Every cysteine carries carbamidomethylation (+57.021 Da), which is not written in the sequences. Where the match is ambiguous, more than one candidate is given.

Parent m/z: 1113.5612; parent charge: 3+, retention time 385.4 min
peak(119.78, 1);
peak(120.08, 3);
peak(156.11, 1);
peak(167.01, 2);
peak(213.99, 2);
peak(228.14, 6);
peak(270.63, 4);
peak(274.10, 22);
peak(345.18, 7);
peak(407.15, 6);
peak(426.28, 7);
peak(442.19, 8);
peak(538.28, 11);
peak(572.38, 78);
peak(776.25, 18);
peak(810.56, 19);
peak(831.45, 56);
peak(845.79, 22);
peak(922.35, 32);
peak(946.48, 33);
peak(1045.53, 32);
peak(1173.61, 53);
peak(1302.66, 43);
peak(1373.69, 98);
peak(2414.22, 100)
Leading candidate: TGDVQSVLNVACSVFFGAIAENLDGSDPTVKK [0.60]
Interpreted peaks:
ion	m/z
F immonium	120.08
int(VQ)	228.14
b3	274.10
y5	572.38
y8	831.45
y9	946.48
y11	1173.61
y12	1302.66
y13	1373.69

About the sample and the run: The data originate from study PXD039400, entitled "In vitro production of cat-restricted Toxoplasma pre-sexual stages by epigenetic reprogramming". Species in the dataset: Homo sapiens and Toxoplasma gondii RH. Recorded for this sample: strain: RH AP2XII-1 mAID / AP2XI-2 mAID; material: infected human foreskin fibroblast cells; genotype: AP2XII-1 and AP2XI-2 conditional double knockdown (auxin-inducible degron); treatment: indole-3-acetic acid (AP2 depletion); time: 48 h; medium: DMEM with 10% fetal bovine serum. The protease here was trypsin. Measured on Q Exactive HF.